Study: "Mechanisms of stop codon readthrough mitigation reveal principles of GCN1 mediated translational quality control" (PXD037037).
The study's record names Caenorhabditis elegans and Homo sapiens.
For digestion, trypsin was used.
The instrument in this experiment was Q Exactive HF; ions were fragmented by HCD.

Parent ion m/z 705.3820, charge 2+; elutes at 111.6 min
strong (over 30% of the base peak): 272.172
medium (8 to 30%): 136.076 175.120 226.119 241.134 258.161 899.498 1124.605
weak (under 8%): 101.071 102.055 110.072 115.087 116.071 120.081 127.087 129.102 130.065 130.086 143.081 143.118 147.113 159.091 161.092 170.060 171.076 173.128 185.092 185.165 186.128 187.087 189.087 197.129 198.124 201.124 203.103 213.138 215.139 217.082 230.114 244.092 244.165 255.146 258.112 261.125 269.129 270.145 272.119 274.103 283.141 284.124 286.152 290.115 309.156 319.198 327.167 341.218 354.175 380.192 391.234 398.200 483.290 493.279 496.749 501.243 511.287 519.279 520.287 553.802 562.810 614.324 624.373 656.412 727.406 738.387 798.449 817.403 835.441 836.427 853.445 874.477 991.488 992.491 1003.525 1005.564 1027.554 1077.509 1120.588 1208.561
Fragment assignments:
101.071: imm Q
159.091: imm W
175.120: y1
197.129: VP internal
198.124: PQ-CO internal
226.119: PQ internal
230.114: QT internal
255.146: y2-NH3
258.161: a2
272.172: y2
286.152: b2
309.156: PQT-H2O internal
327.167: PQT internal
341.218: LLN internal
501.243: y4
511.287: PQTAL internal
553.802: y10-H2O(2+)
562.810: y10(2+)
614.324: y5
624.373: PQTALL internal
727.406: y6
798.449: y7
899.498: y8
1005.564: b9-H2O
1027.554: y9
1120.588: b10-H2O
1124.605: y10
Assignment: WVPQTALLNDPR - 0.99
Formula: C64H100N18O18; Calculated mass: 1408.7463 Da; Bonds covered: 9 of 11; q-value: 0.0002; Neutral mass: 1408.749 Da; Order not fixed by the main ion series: W1-V2, N9-D10